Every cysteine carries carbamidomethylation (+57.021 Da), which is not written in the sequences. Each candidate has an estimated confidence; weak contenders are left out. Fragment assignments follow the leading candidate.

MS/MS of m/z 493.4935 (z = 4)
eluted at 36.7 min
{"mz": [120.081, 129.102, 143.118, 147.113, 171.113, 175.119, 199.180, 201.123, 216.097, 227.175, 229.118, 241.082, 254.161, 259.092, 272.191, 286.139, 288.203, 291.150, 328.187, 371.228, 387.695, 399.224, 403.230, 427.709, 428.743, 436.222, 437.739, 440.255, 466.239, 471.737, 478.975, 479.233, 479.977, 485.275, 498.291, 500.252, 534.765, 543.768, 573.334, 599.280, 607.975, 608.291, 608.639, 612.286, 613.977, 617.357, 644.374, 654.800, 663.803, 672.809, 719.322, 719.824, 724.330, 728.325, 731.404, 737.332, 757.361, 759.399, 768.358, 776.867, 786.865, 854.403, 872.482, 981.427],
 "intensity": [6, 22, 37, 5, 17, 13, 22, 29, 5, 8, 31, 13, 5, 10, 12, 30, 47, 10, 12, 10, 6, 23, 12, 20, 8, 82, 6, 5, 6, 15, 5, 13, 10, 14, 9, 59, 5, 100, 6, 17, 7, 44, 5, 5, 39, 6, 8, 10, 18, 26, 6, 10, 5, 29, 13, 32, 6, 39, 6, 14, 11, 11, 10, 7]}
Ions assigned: 175.12 -> y1, 387.70 -> y6^2, 436.22 -> y7^2, 291.15 -> y7^3, 471.74 -> y8^2, 500.25 -> y9^2, 543.77 -> y10^2, 608.29 -> y11^2, 672.81 -> y12^2, 737.33 -> y13^2, 786.87 -> y14^2, 171.11 -> b2, 286.14 -> b3, 399.22 -> b4, 498.29 -> b5, 757.36 -> y6-NH3, 854.40 -> y7-NH3, 427.71 -> y7-NH3^2, 534.77 -> y10-H2O^2, 599.28 -> y11-H2O^2, 663.80 -> y12-H2O^2, 728.33 -> y13-H2O^2, 143.12 -> a2, 371.23 -> a4, 201.12 -> int(DL-CO), 216.10 -> int(SGA), 229.12 -> int(DL), 241.08 -> int(EE-H2O), 259.09 -> int(EE), 328.19 -> int(VDL)
Peptide candidates:
1) AVDLVEEESGAPGEEQRR (0.90)
Modified residues: none | Formula: C80H131N25O33 | Theoretical neutral mass: 1969.9341 Da | Mass error: +5.5 ppm | Share of listed intensity explained: 65% | Backbone bonds with an ion: 12 of 17 | Species: Homo sapiens

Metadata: The sample derives from Homo sapiens. The digest was prepared with trypsin. Which fragmentation method? HCD.